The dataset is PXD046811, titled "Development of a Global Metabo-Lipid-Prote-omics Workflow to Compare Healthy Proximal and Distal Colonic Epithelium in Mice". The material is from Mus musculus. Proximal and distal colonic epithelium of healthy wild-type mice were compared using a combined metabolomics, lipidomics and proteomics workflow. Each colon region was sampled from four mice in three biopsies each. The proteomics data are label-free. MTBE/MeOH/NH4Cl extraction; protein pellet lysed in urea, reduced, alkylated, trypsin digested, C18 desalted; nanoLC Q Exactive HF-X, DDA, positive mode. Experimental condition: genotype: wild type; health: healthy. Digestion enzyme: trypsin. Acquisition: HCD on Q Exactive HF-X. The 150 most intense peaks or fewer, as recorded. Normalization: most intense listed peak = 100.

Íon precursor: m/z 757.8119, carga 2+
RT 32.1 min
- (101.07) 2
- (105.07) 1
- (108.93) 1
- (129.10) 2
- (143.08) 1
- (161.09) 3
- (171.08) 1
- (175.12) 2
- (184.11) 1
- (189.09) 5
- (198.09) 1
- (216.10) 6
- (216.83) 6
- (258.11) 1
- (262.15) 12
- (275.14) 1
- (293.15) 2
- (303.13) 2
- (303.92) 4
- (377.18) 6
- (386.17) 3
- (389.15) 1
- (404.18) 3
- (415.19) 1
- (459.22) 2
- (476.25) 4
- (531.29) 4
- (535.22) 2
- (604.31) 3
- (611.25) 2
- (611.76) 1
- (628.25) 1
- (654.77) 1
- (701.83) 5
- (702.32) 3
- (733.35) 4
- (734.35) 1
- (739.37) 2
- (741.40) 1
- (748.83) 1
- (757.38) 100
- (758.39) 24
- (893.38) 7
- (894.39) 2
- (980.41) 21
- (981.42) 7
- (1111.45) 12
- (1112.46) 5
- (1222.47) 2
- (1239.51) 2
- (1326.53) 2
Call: TSSQMSC[Carbamidomethyl]EQVDSR [secure]
Mods: carbamidomethylation on C7
Calculated mass: 1513.6137 Da
Matched intensity: 43%
Order not shown by the fragments: T1-S2
Annotated peaks:
- 101.07: Q immonium
- 161.09: a_2
- 171.08: b_2-H2O
- 175.12: y_1
- 189.09: b_2
- 198.09: internal SQ-H2O
- 216.10: internal SQ
- 258.11: b_3-H2O
- 262.15: y_2
- 303.13: internal SSQ
- 377.18: y_3
- 386.17: b_4-H2O
- 404.18: b_4
- 459.22: y_4-NH3
- 476.25: y_4
- 535.22: b_5
- 604.31: y_5
- 611.25: y_10-H2O(2+)
- 611.76: y_10-H2O(2+) 13C
- 654.77: y_11-H2O(2+)
- 733.35: y_6
- 893.38: y_7
- 894.39: y_7 13C
- 980.41: y_8
- 981.42: y_8 13C
- 1111.45: y_9
- 1112.46: y_9 13C
- 1222.47: y_10-NH3
- 1239.51: y_10
- 1326.53: y_11